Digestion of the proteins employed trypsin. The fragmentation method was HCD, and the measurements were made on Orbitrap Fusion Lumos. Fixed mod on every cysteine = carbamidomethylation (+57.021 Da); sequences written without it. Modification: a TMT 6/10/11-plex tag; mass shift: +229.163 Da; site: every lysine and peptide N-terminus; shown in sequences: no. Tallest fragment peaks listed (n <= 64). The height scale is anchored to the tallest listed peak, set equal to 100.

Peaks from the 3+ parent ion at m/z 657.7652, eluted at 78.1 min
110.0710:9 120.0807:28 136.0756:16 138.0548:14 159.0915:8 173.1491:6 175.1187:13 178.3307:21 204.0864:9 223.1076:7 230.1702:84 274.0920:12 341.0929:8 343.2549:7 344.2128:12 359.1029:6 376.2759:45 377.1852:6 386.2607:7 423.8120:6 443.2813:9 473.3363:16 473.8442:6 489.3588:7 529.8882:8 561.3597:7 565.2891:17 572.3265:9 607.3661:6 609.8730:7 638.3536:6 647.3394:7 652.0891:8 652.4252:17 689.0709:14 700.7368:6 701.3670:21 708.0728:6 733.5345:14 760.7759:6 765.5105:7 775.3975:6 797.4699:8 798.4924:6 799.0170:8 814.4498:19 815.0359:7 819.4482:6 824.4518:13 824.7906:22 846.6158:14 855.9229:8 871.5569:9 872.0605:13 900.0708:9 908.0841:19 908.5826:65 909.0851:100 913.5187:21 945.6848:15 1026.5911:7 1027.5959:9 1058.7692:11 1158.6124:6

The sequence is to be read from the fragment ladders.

The neutral mass calculated from the precursor m/z 657.7652 and charge 3+ is 1970.274 Da.

y series, C-terminal end first, starting from the mass of water plus a proton (19.018):
y1 376.2759: +357.2581 = K(+229.16)
y2 733.5345: +357.2586 = K(+229.16)
y3 846.6158: +113.0813 = L/I
y4 945.6848: +99.0690 = V
y5 1058.7692: +113.0844 = L/I
MH+ - last y ion: 912.51 = a gap, not read here

b series read N-terminus first; origin at a proton (1.007):
b1 344.2128: +343.2055 = N with the terminal +229.16
b2 443.2813: +99.0685 = V
b3 572.3265: +129.0452 = E
b4 701.3670: +129.0405 = E
b5 814.4498: +113.0828 = L/I
b6 913.5187: +99.0689 = V

The matched peptide is NVEELVIVLKK, calculated mass 1970.275 Da. Telling L from I takes more than these masses.

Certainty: 99%
Fragment matches: 230.1702 -> cleaved tag, 344.2128 -> b1, 376.2759 -> y1, 423.8120 -> y3++, 443.2813 -> b2, 529.8882 -> y5++, 572.3265 -> b3, 652.0891 -> prec-NH3+++, 652.4252 -> prec-NH3+++ 13C, 701.3670 -> b4, 733.5345 -> y2, 814.4498 -> b5, 846.6158 -> y3, 913.5187 -> b6, 945.6848 -> y4, 1058.7692 -> y5